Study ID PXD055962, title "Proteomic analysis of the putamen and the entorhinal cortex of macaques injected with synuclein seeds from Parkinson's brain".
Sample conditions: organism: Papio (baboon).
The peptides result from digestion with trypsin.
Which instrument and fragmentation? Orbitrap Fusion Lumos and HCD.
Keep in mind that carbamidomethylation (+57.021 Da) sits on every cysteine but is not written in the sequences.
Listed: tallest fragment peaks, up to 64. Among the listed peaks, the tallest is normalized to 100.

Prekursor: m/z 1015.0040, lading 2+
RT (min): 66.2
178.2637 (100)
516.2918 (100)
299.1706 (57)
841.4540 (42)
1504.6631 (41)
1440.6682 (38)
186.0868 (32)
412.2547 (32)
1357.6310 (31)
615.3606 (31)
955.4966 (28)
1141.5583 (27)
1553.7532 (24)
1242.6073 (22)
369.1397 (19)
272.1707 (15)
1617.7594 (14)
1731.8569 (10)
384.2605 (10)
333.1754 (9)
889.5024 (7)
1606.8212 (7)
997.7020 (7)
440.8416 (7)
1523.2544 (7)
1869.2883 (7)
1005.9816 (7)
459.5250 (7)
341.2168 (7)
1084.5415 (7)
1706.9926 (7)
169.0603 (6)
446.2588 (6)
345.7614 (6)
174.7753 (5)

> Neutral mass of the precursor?
M = (m/z − 1.00728) × 2 = 2027.993 Da.

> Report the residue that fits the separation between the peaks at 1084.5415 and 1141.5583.
Measured gap 57.0168 versus residue mass 57.0215: a match to glycine (G).

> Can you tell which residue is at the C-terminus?
The residue is arginine (R).

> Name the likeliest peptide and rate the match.
1) ANILIM(ox)DTGENPEVPFPR 0.99

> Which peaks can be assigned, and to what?
b2-NH3 169.0603; b2 186.0868; y2 272.1707; b3 299.1706; int(NIL) 341.2168; a4 384.2605; b4 412.2547; y4 516.2918; y5 615.3606; y7 841.4540; y8 955.4966; y9 1084.5415; y10 1141.5583; y11 1242.6073; y12 1357.6310; y13-CH4SO 1440.6682; y13 1504.6631; y14-CH4SO 1553.7532; y14 1617.7594

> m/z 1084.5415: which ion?
The ion y9 gives the peak at m/z 1084.5415; it corresponds to the last 9 residues (ENPEVPFPR), charge 1+.